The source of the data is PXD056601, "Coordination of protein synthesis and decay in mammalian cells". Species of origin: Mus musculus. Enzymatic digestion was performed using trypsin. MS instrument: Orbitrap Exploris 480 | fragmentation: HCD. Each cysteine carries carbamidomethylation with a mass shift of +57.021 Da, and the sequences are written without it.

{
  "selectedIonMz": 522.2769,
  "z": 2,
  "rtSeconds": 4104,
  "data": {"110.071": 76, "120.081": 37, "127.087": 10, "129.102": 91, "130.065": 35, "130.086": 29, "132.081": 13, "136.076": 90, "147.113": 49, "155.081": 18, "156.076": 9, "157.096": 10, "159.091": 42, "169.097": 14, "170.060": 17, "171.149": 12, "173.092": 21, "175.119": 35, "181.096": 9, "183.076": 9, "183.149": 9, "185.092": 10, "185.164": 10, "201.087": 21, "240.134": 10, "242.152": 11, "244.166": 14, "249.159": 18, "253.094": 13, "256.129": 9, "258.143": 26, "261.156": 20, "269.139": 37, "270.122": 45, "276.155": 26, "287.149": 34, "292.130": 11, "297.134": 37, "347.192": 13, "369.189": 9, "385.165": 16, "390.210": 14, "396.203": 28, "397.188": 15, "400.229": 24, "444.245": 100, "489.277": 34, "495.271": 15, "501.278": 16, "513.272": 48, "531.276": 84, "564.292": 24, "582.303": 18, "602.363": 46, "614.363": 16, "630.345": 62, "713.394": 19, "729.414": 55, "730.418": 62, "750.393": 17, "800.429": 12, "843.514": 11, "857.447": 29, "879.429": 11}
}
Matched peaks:
ion	m/z
y1 +K	147.113
y2 +E	276.155
y3 +A	347.192
y4 +P	444.245
y5 +S	531.276
y6 +V	630.345
y7 +V	729.414
y1-H2O	129.102
y1-NH3	130.086
y2-H2O	258.143
b2-H2O	297.134
b3-H2O	396.203
b3-NH3	397.188
b4-H2O	495.271
b5-H2O	582.303
b7-H2O	750.393
b8-H2O	879.429
a2	287.149
internal-SPA	256.129
Imm-W	159.091
Likeliest peptide: QWVVSPAEK
Certainty: near certain, 99%
Could also be: n/a
Monoisotopic mass: 1042.5447 Da; Backbone bonds with an ion: 7 of 8; Source protein: Epidermal growth factor receptor substrate 15 (Eps15, H3BK65); Residues: 253-261; Species: Mus musculus; Order not fixed by the main ion series: Q1-W2